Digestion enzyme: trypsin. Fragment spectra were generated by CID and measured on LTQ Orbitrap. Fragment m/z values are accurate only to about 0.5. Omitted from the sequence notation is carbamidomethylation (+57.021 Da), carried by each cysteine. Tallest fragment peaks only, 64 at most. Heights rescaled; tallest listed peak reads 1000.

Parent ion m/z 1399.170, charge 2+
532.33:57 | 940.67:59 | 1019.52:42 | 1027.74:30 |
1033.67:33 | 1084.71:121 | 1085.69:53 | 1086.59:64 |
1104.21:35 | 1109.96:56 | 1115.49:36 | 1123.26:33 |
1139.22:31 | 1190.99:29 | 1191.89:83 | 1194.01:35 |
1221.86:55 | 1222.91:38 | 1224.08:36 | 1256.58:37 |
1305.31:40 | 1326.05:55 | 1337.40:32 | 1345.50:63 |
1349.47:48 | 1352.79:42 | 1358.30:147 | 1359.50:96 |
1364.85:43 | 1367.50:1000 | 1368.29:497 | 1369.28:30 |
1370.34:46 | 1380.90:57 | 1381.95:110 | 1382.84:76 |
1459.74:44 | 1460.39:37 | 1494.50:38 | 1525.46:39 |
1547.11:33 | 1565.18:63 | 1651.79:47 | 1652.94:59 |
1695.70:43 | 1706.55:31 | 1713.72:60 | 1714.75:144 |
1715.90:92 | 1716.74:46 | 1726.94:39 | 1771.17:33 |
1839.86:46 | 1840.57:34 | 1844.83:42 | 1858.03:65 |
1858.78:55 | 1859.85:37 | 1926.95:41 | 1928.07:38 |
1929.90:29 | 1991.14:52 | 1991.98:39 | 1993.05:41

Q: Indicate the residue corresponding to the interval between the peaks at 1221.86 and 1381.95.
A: Gap of 160.09 observed, consistent with residue mass 160.03 for cysteine (C) with carbamidomethylation.

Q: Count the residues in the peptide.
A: 25 residues in total.

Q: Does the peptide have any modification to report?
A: Yes, modified as follows: oxidation on M11.

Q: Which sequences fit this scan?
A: STVEYNIFEGM[Oxidation]ECHGSPLVVISQGK, 90%

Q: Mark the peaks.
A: 532.33 y5, 940.67 y9, 1027.74 y10, 1084.71 y11, 1085.69 y11 isotope, 1221.86 y12, 1222.91 y12 isotope, 1305.31 y23++, 1364.85 y13-NH3, 1381.95 y13, 1382.84 y13 isotope, 1695.70 b14-H2O, 1713.72 b14, 1714.75 y16, 1715.90 y16 isotope, 1839.86 b16-H2O, 1926.95 a17, 1991.14 y18, 1991.98 y18 isotope

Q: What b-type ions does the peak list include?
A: b14.

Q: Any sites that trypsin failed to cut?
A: None.